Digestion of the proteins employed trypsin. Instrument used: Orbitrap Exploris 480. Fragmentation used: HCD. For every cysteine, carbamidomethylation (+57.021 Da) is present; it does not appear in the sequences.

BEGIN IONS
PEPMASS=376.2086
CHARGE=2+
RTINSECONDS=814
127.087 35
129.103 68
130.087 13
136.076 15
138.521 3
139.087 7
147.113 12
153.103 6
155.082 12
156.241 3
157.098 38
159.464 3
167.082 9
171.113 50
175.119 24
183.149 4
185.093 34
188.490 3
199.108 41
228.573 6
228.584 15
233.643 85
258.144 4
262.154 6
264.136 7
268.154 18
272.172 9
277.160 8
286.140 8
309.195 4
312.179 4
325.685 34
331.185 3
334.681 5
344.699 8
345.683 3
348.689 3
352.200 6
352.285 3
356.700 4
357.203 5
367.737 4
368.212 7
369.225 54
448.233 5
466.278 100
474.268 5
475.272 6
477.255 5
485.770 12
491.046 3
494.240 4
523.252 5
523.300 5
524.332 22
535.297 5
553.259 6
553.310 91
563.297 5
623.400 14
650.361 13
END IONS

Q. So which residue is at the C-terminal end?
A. The residue is arginine (R).

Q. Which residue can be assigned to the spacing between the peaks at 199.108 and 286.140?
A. With a residue mass of 87.032, serine (S) matches the gap of 87.032.

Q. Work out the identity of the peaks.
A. 466.28 -> y4, 553.31 -> y5, 233.64 -> y4 2+, 369.23 -> y3, 171.11 -> a2, 199.11 -> b2, 157.10 -> int. PS-CO, 185.09 -> int. PS, 325.69 -> y6 2+, 175.12 -> y1, 268.15 -> y5-H2O 2+, 650.36 -> y6, 167.08 -> int. PS-H2O, 272.17 -> y2, 286.14 -> b3, 277.16 -> y5 2+, 352.20 -> y3-NH3, 535.30 -> y5-H2O, 258.14 -> a3

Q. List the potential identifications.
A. TPSPPPR, probability 99%

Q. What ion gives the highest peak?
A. The identity of the m/z 466.278 peak is y4: the last 4 residues (PPPR), charge 1+.

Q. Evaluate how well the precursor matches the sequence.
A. The expected m/z is 376.2085, making the error +0.3 ppm.

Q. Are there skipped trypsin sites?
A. Missed sites: 0.